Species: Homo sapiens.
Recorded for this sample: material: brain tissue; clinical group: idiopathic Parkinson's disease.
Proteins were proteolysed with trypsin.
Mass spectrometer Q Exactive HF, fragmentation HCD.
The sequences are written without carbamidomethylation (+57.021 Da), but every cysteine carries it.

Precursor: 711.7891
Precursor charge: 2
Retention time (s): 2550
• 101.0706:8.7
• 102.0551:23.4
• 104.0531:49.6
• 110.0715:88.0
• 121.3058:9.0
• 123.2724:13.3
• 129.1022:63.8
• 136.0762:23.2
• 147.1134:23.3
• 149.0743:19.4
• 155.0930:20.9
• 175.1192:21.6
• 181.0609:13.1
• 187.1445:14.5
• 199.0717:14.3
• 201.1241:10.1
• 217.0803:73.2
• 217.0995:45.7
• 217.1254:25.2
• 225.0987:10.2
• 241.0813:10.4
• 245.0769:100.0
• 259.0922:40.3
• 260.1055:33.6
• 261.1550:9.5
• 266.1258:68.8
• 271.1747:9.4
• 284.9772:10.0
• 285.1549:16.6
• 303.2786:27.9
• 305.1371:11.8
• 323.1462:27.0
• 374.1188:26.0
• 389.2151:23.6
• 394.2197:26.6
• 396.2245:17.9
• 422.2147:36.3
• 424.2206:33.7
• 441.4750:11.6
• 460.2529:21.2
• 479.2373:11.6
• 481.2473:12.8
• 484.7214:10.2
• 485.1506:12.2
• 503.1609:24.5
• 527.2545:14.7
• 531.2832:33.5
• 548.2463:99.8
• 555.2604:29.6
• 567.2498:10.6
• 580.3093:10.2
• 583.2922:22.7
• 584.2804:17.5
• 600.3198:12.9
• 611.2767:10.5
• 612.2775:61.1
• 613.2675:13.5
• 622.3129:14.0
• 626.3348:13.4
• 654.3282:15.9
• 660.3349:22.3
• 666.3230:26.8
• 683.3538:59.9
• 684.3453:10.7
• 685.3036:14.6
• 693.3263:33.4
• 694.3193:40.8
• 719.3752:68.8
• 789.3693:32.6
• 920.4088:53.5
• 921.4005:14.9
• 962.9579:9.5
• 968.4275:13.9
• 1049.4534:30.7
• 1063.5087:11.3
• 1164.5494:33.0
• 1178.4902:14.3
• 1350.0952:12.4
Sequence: DEEEMEEAANQK
ID confidence: 99%
Next best: nothing close
Mods: none | Molecular formula: C55H87N15O27S | Intensity explained: 30% | Backbone bonds with an ion: 9 of 11 | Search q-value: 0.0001 | From protein: Voltage-dependent N-type calcium channel subunit alpha-1B (CACNA1B, Q00975) | Species: Homo sapiens | Precursor neutral mass: 1421.564 Da | Stretches of unproven order: D1-E2, N10-Q11
Peaks accounted for: 147.1134 [y1], 389.2151 [y3], 460.2529 [y4], 531.2832 [y5], 660.3349 [y6], 789.3693 [y7], 920.4088 [y8], 1049.4534 [y9], 1178.4902 [y10], 245.0769 [b2], 374.1188 [b3], 503.1609 [b4], 129.1022 [y1-H2O], 485.1506 [b4-H2O], 217.0803 [a2], 101.0706 [Imm-Q], 102.0551 [Imm-E], 104.0531 [Imm-M]